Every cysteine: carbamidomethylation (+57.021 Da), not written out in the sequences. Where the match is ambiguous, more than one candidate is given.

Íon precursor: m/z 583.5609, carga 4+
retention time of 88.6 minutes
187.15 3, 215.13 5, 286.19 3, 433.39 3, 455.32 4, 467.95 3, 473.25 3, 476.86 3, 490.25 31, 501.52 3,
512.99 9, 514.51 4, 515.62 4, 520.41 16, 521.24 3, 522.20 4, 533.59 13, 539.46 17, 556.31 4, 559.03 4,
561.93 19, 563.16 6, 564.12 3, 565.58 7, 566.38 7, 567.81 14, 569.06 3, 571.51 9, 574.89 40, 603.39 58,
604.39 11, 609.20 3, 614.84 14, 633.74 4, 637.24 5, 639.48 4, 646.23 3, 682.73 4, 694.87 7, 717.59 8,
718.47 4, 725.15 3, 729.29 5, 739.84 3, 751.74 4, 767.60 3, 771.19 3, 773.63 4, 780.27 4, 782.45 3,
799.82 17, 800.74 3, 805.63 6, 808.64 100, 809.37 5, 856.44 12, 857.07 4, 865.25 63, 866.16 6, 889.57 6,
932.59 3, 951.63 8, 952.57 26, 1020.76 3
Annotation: 490.25 = y5, 603.39 = y6 +I, 512.99 = b9 2+, 520.41 = b14 3+, 808.64 = b15 2+ +G, 539.46 = b15 3+, 865.25 = b16 2+ +I, 614.84 = b17 3+ +I, 799.82 = b15-H2O 2+ or b15-NH3 2+, 856.44 = b16-NH3 2+ or b16-H2O 2+, 604.39 = y6 M+1
Possible sequences:
  KLKPEDTIVTFDNGGIIGDGNK [secure]
PTMs: none; Chemical formula: C102H167N27O35; Precursor error: +1.2 ppm; Intensity explained: 52%; Bond coverage: 5 of 21; Protein match: DAHP synthetase-chorismate mutase (NWMN_1630, A0A0H3K927); Taxon: Staphylococcus aureus; Neutral mass: 2330.214 Da; Residues whose order the peaks leave open: K1-V9, T10-G14, G18-K22

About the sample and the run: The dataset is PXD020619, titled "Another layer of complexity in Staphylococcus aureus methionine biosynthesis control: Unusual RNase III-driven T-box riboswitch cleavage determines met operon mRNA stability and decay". The analysed material came from Staphylococcus aureus subsp. aureus str. Newman. Protease used: trypsin. Fragmentation used: CID. Low-resolution MS/MS; allow 0.5 m/z on fragment masses.